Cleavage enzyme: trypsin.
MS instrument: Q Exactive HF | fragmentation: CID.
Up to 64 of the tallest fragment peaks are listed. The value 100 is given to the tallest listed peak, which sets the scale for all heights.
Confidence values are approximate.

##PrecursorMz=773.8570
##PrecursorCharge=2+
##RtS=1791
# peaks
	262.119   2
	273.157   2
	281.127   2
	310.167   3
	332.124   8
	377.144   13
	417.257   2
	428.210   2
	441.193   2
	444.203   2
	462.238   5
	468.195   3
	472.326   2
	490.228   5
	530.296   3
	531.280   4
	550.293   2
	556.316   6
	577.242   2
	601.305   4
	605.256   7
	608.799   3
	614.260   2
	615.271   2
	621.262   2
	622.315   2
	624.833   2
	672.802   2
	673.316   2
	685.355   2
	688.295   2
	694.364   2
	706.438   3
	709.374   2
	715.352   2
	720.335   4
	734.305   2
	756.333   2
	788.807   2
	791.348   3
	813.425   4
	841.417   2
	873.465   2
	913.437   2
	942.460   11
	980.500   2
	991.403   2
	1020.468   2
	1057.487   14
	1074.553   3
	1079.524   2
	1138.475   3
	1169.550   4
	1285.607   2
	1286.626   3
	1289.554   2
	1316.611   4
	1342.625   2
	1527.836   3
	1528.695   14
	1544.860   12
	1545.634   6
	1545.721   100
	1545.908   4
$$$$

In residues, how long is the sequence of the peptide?
Peptide length = 12 residues.

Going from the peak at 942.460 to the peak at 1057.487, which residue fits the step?
A gap of 115.027 fits aspartate (D), residue mass 115.027.

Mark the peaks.
- y4, 556.316
- y5, 685.355
- y6, 813.425
- y7, 942.460
- y8, 1057.487
- y10, 1285.607
- y11, 1342.625
- b2, 262.119
- b3, 377.144
- b4, 490.228
- b5, 605.256
- b6, 734.305
- b8, 991.403
- b9, 1138.475
- a4, 462.238

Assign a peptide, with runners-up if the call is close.
[Carbamidomethyl]-FGDLDEQEFVYK
Estimated probability: 0.90

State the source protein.
Dedicator of cytokinesis protein 6 (Dock6, Q8VDR9), residues 1794 to 1805 (other genes whose proteins hold it: 3).

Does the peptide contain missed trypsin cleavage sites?
None present.

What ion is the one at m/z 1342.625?
You are looking at y11 at m/z 1342.625, which corresponds to the last 11 residues (GDLDEQEFVYK), charge 1+.